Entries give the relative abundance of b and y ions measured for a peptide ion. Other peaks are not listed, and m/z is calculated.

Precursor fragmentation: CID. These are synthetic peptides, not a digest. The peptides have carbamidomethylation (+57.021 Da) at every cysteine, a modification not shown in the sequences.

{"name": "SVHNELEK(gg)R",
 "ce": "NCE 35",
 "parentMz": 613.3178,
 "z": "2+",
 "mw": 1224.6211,
 "mz": [1051.517, 1039.528, 902.469, 809.379, 788.426, 680.336, 659.383, 569.802, 567.252, 546.299, 526.262, 520.268, 451.738, 438.210, 417.257, 324.167],
 "intensity": [2.0, 1.0, 22.0, 6.0, 12.0, 4.0, 9.0, 4.0, 7.0, 7.0, 3.0, 100.0, 2.0, 4.0, 12.0, 6.0],
 "label": ["b8", "y7", "y6", "b7", "y5", "b6", "y4", "y8(2+)", "b5", "y3", "b8(2+)", "y7(2+)", "y6(2+)", "b4", "y2", "b3"]}

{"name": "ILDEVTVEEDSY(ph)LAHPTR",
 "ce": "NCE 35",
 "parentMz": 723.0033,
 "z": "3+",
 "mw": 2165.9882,
 "mz": [1028.515, 1027.459, 996.946, 970.917, 946.422, 913.404, 899.472, 848.883, 799.348, 770.429, 748.825, 699.290, 694.399, 671.361, 634.769, 570.313, 510.278, 471.245, 373.219, 342.202, 227.175],
 "intensity": [2.0, 10.0, 1.0, 100.0, 2.0, 8.0, 1.0, 13.0, 26.0, 2.0, 6.0, 13.0, 2.0, 2.0, 3.0, 5.0, 1.0, 2.0, 2.0, 2.0, 2.0],
 "label": ["b9", "y17(2+)", "b17(2+)", "y16(2+)", "b16(2+)", "y15(2+)", "b8", "y14(2+)", "y13(2+)", "b7", "y12(2+)", "y11(2+)", "y6", "b6", "y10(2+)", "b5", "y4", "b4", "y3", "b3", "b2"]}

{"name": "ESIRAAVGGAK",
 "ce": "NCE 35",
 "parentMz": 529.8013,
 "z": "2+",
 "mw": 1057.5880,
 "mz": [929.553, 912.490, 842.521, 841.453, 784.431, 729.437, 727.410, 628.341, 573.336, 557.304, 502.298, 486.267, 465.280, 456.749, 431.261, 421.764, 421.230, 392.719, 365.222, 364.208, 332.193, 314.674, 275.171, 218.150],
 "intensity": [10.6, 95.5, 16.7, 36.4, 21.2, 19.7, 45.5, 30.3, 24.2, 3.0, 25.8, 16.7, 100.0, 21.2, 27.3, 43.9, 4.5, 3.0, 1.5, 4.5, 33.3, 4.5, 12.1, 7.6],
 "label": ["y10", "b10", "y9", "b9", "b8", "y8", "b7", "b6", "y7", "b5", "y6", "b4", "y10(2+)", "b10(2+)", "y5", "y9(2+)", "b9(2+)", "b8(2+)", "y8(2+)", "b7(2+)", "y4", "b6(2+)", "y3", "y2"]}